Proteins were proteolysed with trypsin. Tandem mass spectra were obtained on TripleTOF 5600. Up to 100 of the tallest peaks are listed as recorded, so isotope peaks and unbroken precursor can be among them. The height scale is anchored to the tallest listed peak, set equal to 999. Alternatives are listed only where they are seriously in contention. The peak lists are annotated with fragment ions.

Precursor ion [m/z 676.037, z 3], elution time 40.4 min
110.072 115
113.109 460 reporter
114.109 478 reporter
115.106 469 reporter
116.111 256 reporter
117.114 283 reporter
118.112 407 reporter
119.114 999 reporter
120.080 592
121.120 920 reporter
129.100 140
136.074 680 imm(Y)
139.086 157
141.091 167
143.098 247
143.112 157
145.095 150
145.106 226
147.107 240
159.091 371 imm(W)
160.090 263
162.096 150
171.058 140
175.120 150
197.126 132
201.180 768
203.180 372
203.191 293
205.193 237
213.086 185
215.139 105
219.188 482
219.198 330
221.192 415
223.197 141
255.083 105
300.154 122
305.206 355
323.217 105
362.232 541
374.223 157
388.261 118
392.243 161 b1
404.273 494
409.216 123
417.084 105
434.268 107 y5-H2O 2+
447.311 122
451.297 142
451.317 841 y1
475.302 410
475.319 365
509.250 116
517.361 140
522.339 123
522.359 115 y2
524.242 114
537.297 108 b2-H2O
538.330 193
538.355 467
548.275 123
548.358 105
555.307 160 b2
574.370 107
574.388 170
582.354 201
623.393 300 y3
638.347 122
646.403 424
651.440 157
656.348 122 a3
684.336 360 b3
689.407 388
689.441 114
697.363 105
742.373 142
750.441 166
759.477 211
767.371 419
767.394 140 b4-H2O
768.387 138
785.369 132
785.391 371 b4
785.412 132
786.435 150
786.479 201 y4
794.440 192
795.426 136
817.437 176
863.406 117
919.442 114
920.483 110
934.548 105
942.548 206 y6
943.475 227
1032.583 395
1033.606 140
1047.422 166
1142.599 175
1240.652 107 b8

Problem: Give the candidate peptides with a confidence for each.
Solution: [iTRAQ8plex]-SYETWIGVYTAK[iTRAQ8plex] (confidence 0.95)

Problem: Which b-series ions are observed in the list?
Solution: b1, b2, b3, b4 and b8.

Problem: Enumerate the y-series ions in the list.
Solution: y1, y2, y3, y4 and y6.